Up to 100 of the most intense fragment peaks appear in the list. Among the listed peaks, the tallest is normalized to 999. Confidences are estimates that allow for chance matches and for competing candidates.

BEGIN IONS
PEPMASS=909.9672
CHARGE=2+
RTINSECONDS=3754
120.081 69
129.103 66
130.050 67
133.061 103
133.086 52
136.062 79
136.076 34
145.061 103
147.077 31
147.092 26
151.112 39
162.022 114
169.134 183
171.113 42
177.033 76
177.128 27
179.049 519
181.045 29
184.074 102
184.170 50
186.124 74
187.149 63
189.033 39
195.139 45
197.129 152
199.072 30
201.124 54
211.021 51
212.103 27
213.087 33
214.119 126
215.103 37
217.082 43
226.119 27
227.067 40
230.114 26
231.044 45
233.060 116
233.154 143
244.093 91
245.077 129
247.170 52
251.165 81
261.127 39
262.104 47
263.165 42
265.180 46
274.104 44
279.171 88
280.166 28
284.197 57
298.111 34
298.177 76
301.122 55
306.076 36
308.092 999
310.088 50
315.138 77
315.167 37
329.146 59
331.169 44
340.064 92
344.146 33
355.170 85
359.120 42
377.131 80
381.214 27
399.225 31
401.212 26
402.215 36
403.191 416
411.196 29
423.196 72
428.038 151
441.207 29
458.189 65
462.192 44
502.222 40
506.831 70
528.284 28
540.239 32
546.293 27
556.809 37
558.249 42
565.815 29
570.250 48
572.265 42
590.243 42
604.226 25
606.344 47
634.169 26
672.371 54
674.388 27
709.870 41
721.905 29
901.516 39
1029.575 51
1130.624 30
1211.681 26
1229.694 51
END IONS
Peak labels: y1 at 133.061, y2 at 262.104, y3 at 377.131, y5 at 590.243, b2 at 197.129, b3 at 298.177, b4 at 399.225, b5 at 546.293, b6 at 674.388, b8 at 901.516, b9 at 1029.575, b10 at 1130.624, b10 2+ at 565.815, b11 at 1229.694, b12 2+ at 672.371, b13 2+ at 721.905, y2-H2O at 244.093, y2-NH3 at 245.077, y3-H2O at 359.120, y4-H2O at 458.189, b3-H2O at 280.166, b4-H2O at 381.214, b5-H2O at 528.284, b10-H2O 2+ at 556.809, b11-H2O at 1211.681, b11-H2O 2+ at 606.344, a2 at 169.134, TVN internal at 315.167, NVD internal at 329.146, VDE internal at 344.146, imm. F at 120.081
Peptide candidates:
- PVTTFKNLQTVNVDEN (0.99)
PTMs: none; Calculated monoisotopic mass: 1817.9159 Da; Explained intensity: 24%; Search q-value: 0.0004; Organism: Mus musculus; Observed mass: 1817.920 Da

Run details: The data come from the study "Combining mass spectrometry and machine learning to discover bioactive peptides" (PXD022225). Sample: Mus musculus. The workflow contained no protease digestion step. Ion dissociation was performed by HCD.